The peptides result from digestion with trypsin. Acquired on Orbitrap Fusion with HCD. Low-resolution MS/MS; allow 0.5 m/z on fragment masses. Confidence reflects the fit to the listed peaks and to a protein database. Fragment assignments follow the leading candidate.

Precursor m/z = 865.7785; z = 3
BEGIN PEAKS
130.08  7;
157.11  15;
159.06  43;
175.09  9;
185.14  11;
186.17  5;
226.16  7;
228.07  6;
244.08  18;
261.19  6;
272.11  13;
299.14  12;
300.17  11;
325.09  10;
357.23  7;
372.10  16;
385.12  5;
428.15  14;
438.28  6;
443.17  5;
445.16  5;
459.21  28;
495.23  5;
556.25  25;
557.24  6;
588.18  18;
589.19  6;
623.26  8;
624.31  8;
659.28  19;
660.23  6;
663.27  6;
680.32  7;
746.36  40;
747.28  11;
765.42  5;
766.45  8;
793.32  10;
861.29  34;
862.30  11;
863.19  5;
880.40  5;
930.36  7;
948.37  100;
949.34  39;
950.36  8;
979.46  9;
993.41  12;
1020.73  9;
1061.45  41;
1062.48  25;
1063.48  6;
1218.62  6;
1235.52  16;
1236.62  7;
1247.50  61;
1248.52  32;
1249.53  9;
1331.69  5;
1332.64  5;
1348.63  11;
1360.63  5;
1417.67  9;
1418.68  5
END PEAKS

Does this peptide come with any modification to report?
Modifications to report: none.

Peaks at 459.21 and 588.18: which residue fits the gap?
gap=128.97; residue=glutamate (E); residue mass=129.04

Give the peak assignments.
[(157.11, "a2"), (159.06, "W immonium"), (175.09, "y1"), (185.14, "b2"), (299.14, "b3"), (385.12, "y3-NH3"), (428.15, "b4"), (459.21, "y4"), (556.25, "b5"), (557.24, "b5 13C"), (588.18, "y5"), (589.19, "y5 13C"), (659.28, "y6"), (660.23, "y6 13C"), (746.36, "y7"), (747.28, "y7 13C"), (766.45, "b7"), (793.32, "y15-NH3^2 or y15-H2O^2"), (861.29, "y8"), (862.30, "y8 13C"), (880.40, "b8"), (930.36, "y9-H2O"), (948.37, "y9"), (949.34, "y9 13C"), (993.41, "b9"), (1020.73, "y19^2"), (1061.45, "y10"), (1062.48, "y10 13C"), (1218.62, "b12-NH3"), (1235.52, "b12"), (1236.62, "b12 13C"), (1247.50, "y11"), (1248.52, "y11 13C"), (1331.69, "b13-NH3"), (1332.64, "b13-NH3 13C"), (1348.63, "b13"), (1360.63, "y12"), (1417.67, "y13"), (1418.68, "y13 13C")]

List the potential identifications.
AINEQPLNLGQGIWLSDSAEGNLR - 0.99

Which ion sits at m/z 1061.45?
m/z 1061.45 is y10: the last 10 residues (LSDSAEGNLR), charge 1+.

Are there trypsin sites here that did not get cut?
Missed cleavages: none.

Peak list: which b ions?
b2, b3, b4, b5, b7, b8, b9, b12 and b13.